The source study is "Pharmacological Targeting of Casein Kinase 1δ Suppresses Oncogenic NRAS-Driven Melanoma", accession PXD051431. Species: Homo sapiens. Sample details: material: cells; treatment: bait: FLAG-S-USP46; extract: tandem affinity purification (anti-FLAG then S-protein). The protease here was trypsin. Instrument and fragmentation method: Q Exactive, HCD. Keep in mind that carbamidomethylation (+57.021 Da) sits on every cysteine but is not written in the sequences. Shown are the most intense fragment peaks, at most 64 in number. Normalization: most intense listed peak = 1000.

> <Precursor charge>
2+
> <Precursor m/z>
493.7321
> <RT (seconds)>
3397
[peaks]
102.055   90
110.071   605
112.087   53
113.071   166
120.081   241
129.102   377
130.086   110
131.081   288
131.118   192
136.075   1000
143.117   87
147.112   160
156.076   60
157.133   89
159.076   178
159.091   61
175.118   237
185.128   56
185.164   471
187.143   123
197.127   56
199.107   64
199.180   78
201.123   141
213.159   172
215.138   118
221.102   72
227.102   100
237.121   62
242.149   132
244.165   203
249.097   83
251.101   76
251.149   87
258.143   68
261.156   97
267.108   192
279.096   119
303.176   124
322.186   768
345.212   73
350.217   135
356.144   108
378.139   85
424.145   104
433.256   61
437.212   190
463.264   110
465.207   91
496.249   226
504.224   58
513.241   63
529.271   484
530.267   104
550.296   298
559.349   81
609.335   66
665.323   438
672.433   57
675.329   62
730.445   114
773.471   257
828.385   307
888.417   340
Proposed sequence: GTYDLDFR
ID confidence: 99%
PTMs: none
Explained intensity: 35%
Backbone bonds with an ion: 6 of 7
Protein match: RNA-binding protein 6 (RBM6, P78332)
Protein positions: 179-186
Precursor neutral mass: 985.450 Da
Assigned peaks: 175.118: y1; 322.186: y2; 437.212: y3; 550.296: y4; 665.323: y5; 828.385: y6; 159.076: b2; 131.081: a2; 112.087: R-NH3 immonium; 120.081: F immonium; 136.075: Y immonium